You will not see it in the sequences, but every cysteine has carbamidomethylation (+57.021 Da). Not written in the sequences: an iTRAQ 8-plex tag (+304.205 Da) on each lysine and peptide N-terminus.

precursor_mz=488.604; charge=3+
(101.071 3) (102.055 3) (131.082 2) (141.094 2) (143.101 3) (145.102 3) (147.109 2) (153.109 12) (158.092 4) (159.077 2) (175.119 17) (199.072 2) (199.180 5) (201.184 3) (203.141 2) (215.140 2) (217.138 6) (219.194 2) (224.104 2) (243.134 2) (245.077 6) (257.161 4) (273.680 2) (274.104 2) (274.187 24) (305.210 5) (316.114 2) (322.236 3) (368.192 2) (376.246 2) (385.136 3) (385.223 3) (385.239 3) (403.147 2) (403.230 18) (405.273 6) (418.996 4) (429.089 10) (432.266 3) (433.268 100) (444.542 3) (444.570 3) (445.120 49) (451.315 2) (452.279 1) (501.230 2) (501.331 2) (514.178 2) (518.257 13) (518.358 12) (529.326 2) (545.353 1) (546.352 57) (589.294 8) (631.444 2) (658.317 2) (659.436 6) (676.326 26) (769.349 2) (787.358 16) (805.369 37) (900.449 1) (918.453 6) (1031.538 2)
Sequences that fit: {"QLIESADEVR": "99%"}
Modifications: only the fixed ones | Share of listed intensity explained: 74% | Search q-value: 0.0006 | Precursor neutral mass: 1462.790 Da
Ion assignments: 101.071 (imm. Q), 102.055 (imm. E), 131.082 (internal SA-CO), 158.092 (y1-NH3), 159.077 (internal SA), 175.119 (y1), 215.140 (internal IE-CO), 243.134 (internal IE), 245.077 (internal DE), 257.161 (y2-NH3), 274.104 (internal SAD), 274.187 (y2), 305.210 (whole tag), 316.114 (internal ADE), 385.223 (y3-H2O), 403.147 (internal ESAD), 403.230 (y3), 405.273 (a1), 433.268 (b1), 501.230 (y4-NH3), 518.257 (y4), 518.358 (a2), 529.326 (b2-NH3), 546.352 (b2), 589.294 (y5), 631.444 (a3), 658.317 (y6-H2O), 659.436 (b3), 676.326 (y6), 787.358 (y7-H2O), 805.369 (y7), 900.449 (y8-H2O), 918.453 (y8), 1031.538 (y9)

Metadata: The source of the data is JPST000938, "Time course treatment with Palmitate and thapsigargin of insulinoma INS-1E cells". Organism: Rattus rattus. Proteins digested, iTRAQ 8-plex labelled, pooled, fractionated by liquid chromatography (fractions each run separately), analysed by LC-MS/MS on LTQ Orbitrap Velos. Conditions of this sample: material: INS-1E insulinoma cells; strain: INS-1E. The digesting enzyme was trypsin. Instrument = LTQ Orbitrap Velos; fragmentation = HCD.